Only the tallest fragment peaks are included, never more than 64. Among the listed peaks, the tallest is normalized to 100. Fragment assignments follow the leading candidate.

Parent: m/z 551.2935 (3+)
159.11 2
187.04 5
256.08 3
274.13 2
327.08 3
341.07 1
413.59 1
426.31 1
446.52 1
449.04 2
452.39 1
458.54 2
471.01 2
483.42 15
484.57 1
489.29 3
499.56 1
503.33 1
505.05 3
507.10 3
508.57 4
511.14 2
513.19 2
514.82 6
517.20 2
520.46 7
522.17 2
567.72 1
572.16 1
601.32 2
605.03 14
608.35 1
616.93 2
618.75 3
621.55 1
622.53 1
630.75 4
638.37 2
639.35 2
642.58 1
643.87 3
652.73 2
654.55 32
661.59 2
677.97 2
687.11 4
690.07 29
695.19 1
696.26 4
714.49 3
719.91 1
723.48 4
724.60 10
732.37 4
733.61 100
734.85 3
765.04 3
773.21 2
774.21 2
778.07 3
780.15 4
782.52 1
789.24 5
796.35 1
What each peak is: 505.05 -> y9^2; 605.03 -> y11^2; 654.55 -> y12^2; 690.07 -> y13^2; 733.61 -> y14^2; 187.04 -> b2; 732.37 -> b14^2; 724.60 -> y14-18^2; 483.42 -> y14-18^3; 256.08 -> b3-18; 327.08 -> b4-18
Top hit: DASAVEAFRKSLTSLG (high)
PTMs: none; Precursor error: +0.6 ppm; Share of listed intensity explained: 64%; Bonds covered: 6 of 15; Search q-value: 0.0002; Residues whose order the peaks leave open: D1-A2, E6-A7, F8-S14, L15-G16

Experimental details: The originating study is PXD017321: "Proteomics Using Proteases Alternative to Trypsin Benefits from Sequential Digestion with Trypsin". Biological source: Schizosaccharomyces pombe OY26. Sample conditions: strain: oy26; material: whole cell lysate; extract: in-gel digest with AspN. Proteins were proteolysed with Asp-N. Measured on LTQ Orbitrap Elite (CID). Fragment masses are of low resolution, good to about 0.5 m/z.